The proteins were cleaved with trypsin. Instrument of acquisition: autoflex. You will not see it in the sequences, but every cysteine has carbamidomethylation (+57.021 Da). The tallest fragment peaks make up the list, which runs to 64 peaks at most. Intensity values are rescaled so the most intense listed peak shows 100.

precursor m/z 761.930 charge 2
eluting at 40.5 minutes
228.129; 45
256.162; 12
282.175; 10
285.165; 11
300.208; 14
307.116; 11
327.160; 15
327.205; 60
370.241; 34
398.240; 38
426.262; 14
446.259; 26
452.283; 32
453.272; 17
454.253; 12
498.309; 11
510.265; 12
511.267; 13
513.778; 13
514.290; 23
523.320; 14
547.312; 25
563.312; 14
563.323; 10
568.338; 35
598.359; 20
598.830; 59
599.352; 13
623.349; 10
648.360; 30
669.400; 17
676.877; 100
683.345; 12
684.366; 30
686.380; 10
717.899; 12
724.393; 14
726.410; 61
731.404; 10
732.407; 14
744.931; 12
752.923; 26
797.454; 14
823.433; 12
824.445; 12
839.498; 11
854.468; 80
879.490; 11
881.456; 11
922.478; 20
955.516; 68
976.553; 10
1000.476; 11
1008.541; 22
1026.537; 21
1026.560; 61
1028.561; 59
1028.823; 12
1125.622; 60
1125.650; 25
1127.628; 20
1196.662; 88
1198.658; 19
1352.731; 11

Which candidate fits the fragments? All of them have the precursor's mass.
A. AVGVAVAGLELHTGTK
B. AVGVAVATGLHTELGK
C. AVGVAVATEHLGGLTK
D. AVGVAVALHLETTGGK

Option B, AVGVAVATGLHTELGK. Matches (b and y ions) = 14 for A, 22 for B, 16 for C and 14 for D.

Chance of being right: 99%
Explained peaks:
- 446.259: y4
- 547.312: y5
- 684.366: y6
- 797.454: y7
- 854.468: y8
- 955.516: y9
- 1026.560: y10
- 513.778: y10 2+
- 1125.622: y11
- 563.312: y11 2+
- 1196.662: y12
- 598.830: y12 2+
- 648.360: y13 2+
- 1352.731: y14
- 676.877: y14 2+
- 327.205: b4
- 398.240: b5
- 568.338: b7
- 669.400: b8
- 726.410: b9
- 839.498: b10
- 976.553: b11
- 1008.541: y10-H2O
- 717.899: y15-NH3 2+
- 370.241: a5
- 752.923: p-H2O 2+
- 256.162: internal-VGV